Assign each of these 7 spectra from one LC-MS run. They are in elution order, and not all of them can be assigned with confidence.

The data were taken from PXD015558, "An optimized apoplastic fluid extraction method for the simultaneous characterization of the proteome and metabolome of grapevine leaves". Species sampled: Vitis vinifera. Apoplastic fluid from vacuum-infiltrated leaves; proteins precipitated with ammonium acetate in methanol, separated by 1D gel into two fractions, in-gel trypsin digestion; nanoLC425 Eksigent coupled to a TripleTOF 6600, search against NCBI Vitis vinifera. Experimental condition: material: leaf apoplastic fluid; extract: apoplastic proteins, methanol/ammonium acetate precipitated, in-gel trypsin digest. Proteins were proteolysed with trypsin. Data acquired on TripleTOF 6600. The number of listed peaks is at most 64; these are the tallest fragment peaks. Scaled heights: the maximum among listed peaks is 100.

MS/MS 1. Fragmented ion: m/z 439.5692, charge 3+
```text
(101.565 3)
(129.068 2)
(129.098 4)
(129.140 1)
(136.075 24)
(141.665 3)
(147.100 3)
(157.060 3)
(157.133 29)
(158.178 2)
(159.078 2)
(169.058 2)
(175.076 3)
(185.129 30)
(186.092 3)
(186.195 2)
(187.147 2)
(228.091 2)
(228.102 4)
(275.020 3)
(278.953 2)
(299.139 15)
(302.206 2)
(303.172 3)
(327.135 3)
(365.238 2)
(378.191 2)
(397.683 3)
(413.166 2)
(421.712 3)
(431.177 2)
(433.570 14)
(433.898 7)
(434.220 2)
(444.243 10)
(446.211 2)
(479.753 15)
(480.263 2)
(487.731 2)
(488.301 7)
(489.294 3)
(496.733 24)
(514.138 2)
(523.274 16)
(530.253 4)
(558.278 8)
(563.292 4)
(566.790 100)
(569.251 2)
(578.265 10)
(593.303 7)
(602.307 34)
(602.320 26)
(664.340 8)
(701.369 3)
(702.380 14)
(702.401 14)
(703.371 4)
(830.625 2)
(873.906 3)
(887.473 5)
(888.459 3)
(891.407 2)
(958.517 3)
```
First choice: LASSAGQVN[+0.9840]GKQR
ID confidence: moderate, 75%
Lower-ranked matches: none
Assigned peaks: {"129.068": "int AG", "157.060": "int SS-H2O", "157.133": "a2", "159.078": "int AS", "175.076": "int SS", "185.129": "b2", "303.172": "y2", "378.191": "y11+++", "433.570": "prec-H2O+++", "433.898": "prec-NH3+++", "444.243": "y8++", "479.753": "y9++", "480.263": "y9++ isotope", "488.301": "y4", "523.274": "y10++", "558.278": "y11-NH3++", "563.292": "b12-NH3++", "566.790": "y11++", "593.303": "y12-H2O++", "602.307": "y12++", "702.380": "y6", "887.473": "y8", "958.517": "y9"}

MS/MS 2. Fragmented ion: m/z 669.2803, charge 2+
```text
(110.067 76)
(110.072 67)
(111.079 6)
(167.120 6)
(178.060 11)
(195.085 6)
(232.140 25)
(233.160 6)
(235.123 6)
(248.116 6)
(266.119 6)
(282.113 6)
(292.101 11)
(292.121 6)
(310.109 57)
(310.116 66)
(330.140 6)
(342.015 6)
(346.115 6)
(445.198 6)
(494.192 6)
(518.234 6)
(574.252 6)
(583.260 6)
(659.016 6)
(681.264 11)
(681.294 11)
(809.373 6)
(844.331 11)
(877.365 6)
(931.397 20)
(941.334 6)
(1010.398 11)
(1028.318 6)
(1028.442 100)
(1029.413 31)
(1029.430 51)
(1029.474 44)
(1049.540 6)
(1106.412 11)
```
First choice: DGHPSYYGNN[+0.9840]GR
ID confidence: very strong, 98%
Lower-ranked matches: none
Assigned peaks: {"110.072": "immonium H", "195.085": "int GH", "232.140": "y2", "235.123": "int HP", "282.113": "a3", "292.101": "b3-H2O", "310.116": "b3", "330.140": "y3-NH3", "494.192": "b5", "518.234": "y5", "574.252": "y10-H2O++", "583.260": "y10++", "681.294": "y6", "844.331": "y7", "877.365": "b8", "931.397": "y8", "1010.398": "y9-H2O", "1028.442": "y9", "1029.430": "y9 isotope", "1106.412": "b10"}

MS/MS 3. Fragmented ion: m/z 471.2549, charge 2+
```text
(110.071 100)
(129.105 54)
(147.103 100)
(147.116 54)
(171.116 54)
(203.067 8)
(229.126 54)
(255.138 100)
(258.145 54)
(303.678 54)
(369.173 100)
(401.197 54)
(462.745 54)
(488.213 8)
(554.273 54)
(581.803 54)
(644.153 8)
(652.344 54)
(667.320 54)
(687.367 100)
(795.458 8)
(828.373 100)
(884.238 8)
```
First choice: [+26.0157]-IDNQGLQK
ID confidence: strong, 85%
Lower-ranked matches: none
Assigned peaks: {"129.105": "y1-H2O", "147.116": "y1", "171.116": "int GL", "255.138": "b2", "258.145": "y2-NH3", "369.173": "b3", "462.745": "prec-NH3++", "554.273": "b5", "667.320": "b6", "687.367": "y6"}

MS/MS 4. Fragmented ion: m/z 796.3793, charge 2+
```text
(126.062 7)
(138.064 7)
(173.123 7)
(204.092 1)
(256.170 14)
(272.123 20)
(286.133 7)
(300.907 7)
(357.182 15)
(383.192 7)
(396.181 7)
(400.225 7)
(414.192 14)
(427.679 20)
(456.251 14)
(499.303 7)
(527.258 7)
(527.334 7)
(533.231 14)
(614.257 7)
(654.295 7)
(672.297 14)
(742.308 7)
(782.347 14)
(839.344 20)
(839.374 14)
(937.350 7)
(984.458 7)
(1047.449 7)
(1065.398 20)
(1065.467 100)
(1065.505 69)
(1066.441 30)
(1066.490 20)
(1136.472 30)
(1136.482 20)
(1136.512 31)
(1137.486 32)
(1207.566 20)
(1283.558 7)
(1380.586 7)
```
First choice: VGDLAAPEGPAGYSC[+57.0215]K
ID confidence: strong, 90%
Lower-ranked matches: none
Assigned peaks: {"256.170": "int LAA", "272.123": "b3", "357.182": "int GDLA", "456.251": "b5", "533.231": "y10++", "614.257": "y5", "782.347": "y7", "839.374": "y8", "1047.449": "y10-H2O", "1065.467": "y10", "1136.512": "y11", "1207.566": "y12"}

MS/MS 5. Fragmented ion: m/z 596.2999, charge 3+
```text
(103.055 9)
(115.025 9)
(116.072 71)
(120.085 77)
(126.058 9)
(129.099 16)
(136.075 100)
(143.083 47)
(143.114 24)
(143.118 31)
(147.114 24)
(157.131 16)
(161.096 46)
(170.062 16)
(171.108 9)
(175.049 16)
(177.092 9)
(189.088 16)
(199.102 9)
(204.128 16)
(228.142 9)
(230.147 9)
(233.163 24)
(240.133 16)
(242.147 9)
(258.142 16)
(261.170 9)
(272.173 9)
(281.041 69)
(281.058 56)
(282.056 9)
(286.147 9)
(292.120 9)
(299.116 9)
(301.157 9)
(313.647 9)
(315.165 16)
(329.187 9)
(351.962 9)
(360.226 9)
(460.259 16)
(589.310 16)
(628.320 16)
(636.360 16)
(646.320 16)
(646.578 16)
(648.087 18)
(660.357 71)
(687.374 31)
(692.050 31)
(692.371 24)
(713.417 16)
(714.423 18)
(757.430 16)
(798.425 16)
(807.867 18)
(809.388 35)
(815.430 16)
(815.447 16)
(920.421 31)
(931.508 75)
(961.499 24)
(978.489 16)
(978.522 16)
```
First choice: [+42.0106]-KFDNVYYQNLQQGK
ID confidence: strong, 85%
Lower-ranked matches: none
Assigned peaks: {"129.099": "y1-H2O", "136.075": "immonium Y", "143.118": "a1", "147.114": "y1", "171.108": "b1", "204.128": "y2", "301.157": "b2-NH3", "315.165": "y3-NH3", "460.259": "y4", "628.320": "b5-H2O", "646.320": "b5", "687.374": "y6", "798.425": "y7-NH3", "809.388": "b6", "815.430": "y7", "961.499": "y8-NH3", "978.489": "y8"}

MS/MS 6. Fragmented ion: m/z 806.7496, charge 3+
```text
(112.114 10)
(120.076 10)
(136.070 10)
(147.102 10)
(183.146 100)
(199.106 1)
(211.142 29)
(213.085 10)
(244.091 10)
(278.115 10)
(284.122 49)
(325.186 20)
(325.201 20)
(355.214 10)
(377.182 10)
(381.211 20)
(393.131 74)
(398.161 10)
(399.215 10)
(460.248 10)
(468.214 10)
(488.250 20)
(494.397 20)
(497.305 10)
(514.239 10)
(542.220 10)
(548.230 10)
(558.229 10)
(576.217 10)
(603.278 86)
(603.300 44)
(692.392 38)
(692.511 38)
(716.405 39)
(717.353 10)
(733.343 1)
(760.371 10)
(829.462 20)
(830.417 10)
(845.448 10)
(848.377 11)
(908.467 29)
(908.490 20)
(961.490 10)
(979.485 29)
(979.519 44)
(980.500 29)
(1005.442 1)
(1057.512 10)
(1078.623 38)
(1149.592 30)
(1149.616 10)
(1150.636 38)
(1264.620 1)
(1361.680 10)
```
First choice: [+26.0157]-AINYDLLNNPDAVATDPTISFK
ID confidence: strong, 85%
Lower-ranked matches: none
Assigned peaks: {"183.146": "a2", "211.142": "b2", "284.122": "int PDA", "325.186": "b3", "381.211": "y3", "398.161": "int NPDA", "460.248": "a4", "488.250": "b4", "603.278": "b5", "692.392": "y6", "829.462": "b7", "908.467": "y8", "961.490": "y9-H2O", "979.519": "y9", "1057.512": "b9", "1149.616": "y11", "1264.620": "y12", "1361.680": "y13"}

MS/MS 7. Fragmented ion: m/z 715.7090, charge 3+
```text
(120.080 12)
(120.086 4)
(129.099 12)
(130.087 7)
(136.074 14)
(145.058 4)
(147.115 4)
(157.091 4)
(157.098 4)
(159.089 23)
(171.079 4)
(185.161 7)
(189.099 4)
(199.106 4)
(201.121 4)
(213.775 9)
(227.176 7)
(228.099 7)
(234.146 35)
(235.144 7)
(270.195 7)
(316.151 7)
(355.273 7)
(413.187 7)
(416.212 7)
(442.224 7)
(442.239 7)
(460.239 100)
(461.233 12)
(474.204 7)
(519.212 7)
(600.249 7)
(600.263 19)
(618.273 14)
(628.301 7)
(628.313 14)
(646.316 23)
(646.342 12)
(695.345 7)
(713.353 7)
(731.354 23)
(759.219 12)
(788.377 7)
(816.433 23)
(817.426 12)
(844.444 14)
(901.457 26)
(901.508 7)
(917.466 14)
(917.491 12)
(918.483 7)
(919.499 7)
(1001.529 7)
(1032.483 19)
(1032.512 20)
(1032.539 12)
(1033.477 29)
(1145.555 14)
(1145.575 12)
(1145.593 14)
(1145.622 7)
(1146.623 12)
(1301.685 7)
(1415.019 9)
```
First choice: SGSASEVIIGVLDTGIWPESK
ID confidence: very strong, 99%
Lower-ranked matches: none
Assigned peaks: {"129.099": "y1-H2O", "130.087": "y1-NH3", "145.058": "b2", "147.115": "y1", "157.098": "int GV", "159.089": "immonium W", "227.176": "int II", "234.146": "y2", "316.151": "int SEV", "413.187": "int WPE", "442.224": "y4-H2O", "460.239": "y4", "519.212": "b6", "600.263": "b7-H2O", "618.273": "b7", "628.313": "y5-H2O", "646.316": "y5", "713.353": "b8-H2O", "731.354": "b8", "816.433": "y7", "817.426": "y7 isotope", "844.444": "b9", "901.457": "b10", "917.466": "y8", "918.483": "y8 isotope", "919.499": "y8 2nd isotope", "1032.512": "y9", "1145.575": "y10", "1301.685": "y12"}